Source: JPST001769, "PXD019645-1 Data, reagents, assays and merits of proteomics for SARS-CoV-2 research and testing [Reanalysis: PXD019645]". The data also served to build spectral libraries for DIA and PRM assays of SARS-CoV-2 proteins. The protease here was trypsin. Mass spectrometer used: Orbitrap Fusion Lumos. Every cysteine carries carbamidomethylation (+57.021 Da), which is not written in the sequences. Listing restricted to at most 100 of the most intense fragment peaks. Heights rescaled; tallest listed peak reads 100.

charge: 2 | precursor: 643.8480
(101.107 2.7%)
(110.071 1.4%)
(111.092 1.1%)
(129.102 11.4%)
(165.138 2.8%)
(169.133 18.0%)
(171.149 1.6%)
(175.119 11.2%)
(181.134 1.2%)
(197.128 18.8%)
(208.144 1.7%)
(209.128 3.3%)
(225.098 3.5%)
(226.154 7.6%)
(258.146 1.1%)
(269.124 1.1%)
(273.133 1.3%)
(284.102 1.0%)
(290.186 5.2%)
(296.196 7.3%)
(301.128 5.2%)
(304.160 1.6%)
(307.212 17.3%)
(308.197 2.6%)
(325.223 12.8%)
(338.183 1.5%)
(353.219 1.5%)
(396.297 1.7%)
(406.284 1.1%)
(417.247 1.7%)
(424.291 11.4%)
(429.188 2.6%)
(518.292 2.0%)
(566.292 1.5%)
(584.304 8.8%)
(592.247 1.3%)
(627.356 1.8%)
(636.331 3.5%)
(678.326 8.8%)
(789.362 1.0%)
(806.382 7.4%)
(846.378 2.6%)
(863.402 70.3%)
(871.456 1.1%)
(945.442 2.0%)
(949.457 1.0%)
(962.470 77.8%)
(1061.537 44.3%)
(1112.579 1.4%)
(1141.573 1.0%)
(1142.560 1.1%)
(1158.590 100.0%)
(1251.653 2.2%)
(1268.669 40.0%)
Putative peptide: KPVVGQCTIER (confidence 99%)
PTMs: only the fixed ones
Mass error: +0.1 ppm
Cleavages seen: 10 of 10
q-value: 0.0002
Neutral mass: 1285.681 Da
Order not shown by the fragments: none
Assigned peaks: 175.12 y1; 304.16 y2; 417.25 y3; 518.29 y4; 678.33 y5; 806.38 y6; 863.40 y7; 962.47 y8; 1061.54 y9; 1158.59 y10; 226.15 b2; 325.22 b3; 424.29 b4; 1112.58 b10; 789.36 y6-NH3; 846.38 y7-NH3; 945.44 y8-NH3; 1141.57 y10-NH3; 208.14 b2-H2O; 209.13 b2-NH3; 307.21 b3-H2O; 308.20 b3-NH3; 406.28 b4-H2O; 101.11 a1; 396.30 a4; 169.13 internal-PV-CO; 197.13 internal-PV; 296.20 internal-PVV; 353.22 internal-PVVG